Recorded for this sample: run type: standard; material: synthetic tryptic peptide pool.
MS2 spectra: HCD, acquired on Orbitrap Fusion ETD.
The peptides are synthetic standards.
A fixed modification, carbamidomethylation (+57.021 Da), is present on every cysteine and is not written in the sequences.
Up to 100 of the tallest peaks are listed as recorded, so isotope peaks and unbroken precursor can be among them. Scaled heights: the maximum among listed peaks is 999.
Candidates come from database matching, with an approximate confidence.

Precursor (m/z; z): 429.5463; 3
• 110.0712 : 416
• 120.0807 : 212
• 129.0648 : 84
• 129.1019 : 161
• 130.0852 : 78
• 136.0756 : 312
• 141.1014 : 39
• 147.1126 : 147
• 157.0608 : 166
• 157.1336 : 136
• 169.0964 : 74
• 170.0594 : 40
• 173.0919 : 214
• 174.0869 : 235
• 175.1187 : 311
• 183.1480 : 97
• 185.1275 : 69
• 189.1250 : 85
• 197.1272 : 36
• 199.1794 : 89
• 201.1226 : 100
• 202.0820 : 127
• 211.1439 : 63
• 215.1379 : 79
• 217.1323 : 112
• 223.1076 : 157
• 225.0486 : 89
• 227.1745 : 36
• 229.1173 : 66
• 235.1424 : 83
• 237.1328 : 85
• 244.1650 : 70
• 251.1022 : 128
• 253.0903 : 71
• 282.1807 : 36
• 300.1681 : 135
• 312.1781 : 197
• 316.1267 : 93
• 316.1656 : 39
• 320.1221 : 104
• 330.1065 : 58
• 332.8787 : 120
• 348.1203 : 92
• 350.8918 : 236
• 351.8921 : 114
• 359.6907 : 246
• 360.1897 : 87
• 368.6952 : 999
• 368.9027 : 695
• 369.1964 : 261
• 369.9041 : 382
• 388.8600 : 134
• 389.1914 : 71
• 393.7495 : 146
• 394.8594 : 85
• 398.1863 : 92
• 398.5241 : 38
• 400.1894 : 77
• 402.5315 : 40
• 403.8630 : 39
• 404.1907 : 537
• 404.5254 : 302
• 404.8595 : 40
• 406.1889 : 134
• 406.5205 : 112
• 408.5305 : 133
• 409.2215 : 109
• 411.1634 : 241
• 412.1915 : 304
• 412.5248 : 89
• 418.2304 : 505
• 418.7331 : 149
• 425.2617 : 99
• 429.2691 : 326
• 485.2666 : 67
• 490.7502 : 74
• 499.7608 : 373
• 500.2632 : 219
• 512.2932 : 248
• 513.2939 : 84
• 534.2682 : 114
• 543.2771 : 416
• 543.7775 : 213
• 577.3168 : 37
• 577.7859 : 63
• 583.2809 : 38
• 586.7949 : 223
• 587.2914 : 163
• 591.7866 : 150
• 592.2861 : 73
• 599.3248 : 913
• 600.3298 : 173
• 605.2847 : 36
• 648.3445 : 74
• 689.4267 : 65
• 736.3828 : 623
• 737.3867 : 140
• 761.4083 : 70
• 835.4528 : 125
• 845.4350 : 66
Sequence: NSSYVHSSLHR, confident
Molecular formula: C54H83N19O18; Calculated monoisotopic mass: 1285.6163 Da; Explained intensity: 52%; Backbone bonds with an ion: 10 of 10; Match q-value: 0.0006; Precursor neutral mass: 1285.617 Da; Residues whose order the peaks leave open: none
Marked peaks: imm. H = 110.0712; imm. Y = 136.0756; a2 = 174.0869; y1 = 175.1187; internal-SL = 201.1226; b2 = 202.0820; internal-SY-CO = 223.1076; internal-VH = 237.1328; internal-SY = 251.1022; y5++ = 300.1681; y2 = 312.1781; y6-H2O++ = 359.6907; y6-H2O++ isotope = 360.1897; y6++ = 368.6952; y6++ isotope = 369.1964; y7-H2O++ = 409.2215; y7++ = 418.2304; y7++ isotope = 418.7331; y3 = 425.2617; y8++ = 499.7608; y8++ isotope = 500.2632; y4 = 512.2932; y4 isotope = 513.2939; y9-H2O++ = 534.2682; y9++ = 543.2771; y9++ isotope = 543.7775; y10-H2O++ = 577.7859; y10++ = 586.7949; y10++ isotope = 587.2914; y5 = 599.3248; y5 isotope = 600.3298; y6 = 736.3828; y6 isotope = 737.3867; y7 = 835.4528